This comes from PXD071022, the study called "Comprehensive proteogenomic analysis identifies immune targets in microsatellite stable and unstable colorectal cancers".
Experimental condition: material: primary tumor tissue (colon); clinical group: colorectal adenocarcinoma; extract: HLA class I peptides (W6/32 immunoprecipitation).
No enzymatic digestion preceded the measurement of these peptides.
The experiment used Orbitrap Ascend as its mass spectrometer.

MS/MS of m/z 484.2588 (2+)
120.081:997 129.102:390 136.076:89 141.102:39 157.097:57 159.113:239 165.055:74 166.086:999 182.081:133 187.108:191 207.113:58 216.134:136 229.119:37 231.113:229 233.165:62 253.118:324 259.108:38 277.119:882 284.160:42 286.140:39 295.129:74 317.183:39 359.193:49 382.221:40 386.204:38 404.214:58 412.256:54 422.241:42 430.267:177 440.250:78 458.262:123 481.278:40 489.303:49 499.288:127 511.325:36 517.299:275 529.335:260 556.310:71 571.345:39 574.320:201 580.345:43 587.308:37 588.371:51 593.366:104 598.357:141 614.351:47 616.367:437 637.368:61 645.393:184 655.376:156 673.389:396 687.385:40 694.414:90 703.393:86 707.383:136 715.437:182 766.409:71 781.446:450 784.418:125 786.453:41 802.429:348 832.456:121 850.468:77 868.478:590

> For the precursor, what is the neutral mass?
By the relation M = (m/z − 1.00728) × 2, M is 966.503 Da.

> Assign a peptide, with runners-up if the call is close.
{"SKSTIGVEF": "99%"}

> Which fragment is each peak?
y_1 166.086, Imm-F 120.081, y_2-H2O 277.119, b_7 673.389, int. GV-CO 129.102, b_8 802.429, b_5 517.299, b_6 574.320, a_7 645.393, int. KSTI 430.267, b_7-H2O 655.376, b_2 216.134, b_5-H2O 499.288, b_8-H2O 784.418, y_2 295.129, b_6-H2O 556.310, b_4 404.214, int. GV 157.097, int. STIG 359.193, a_5 489.303, b_3-NH3 286.140, int. KST 317.183, b_4-H2O 386.204, int. VE 229.119
Another precursor seems to contribute: VSSTKLVSF/2 at m/z 484.28, with b_2 187.108, y_2 253.118, y_5 593.366, b_6 616.367, y_6 694.414, b_7 715.437, y_7 781.446, y_8 868.478